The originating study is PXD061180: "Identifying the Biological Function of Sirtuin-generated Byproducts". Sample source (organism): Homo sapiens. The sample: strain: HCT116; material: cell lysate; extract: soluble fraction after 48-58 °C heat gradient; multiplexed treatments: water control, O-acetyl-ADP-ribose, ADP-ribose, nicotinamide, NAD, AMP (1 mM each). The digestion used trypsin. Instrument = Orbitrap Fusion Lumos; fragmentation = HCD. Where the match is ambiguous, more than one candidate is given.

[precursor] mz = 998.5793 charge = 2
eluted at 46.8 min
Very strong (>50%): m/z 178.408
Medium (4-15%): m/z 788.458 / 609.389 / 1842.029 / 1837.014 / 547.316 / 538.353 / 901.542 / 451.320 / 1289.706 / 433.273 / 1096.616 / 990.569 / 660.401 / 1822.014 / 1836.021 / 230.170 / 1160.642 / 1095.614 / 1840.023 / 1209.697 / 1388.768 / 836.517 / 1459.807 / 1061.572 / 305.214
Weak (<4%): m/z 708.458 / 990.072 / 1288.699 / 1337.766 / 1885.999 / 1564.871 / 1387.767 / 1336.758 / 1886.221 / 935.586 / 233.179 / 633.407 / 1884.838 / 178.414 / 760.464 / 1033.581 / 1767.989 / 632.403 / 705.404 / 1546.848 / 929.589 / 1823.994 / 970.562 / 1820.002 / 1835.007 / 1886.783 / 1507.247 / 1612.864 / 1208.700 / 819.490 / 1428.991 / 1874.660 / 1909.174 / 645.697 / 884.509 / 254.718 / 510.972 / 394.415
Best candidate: (+304.21)-QNLQIC(+57.02)VQVASK(+304.21)
Chance of being right: 0.70
Competing matches: (+304.21)-QNLQLC(+57.02)VQVASK(+304.21) (0.25)
Leucine and isoleucine cannot be told apart here.
Observed mass: 1995.144 Da
Fragment assignments for the first candidate:
788.46: b4+
609.39: y3+
547.32: b2+
538.35: y2+
901.54: b5+
451.32: y1+
433.27: b1+
1096.62: y7+ 13C
990.57: precursor-NH3++ 13C
660.40: b3+
1160.64: b7+
1095.61: y7+
1388.77: b9+ 13C
836.52: y5+
1061.57: b6+
305.21: whole tag
708.46: y4+
990.07: precursor-NH3++
1288.70: b8+
1337.77: y9+ 13C
1387.77: b9+
1336.76: y9+
935.59: y6+
760.46: a4+
1033.58: a6+
632.40: a3+
1546.85: y11-NH3+
1208.70: y8+
819.49: y5-NH3+
884.51: b5-NH3+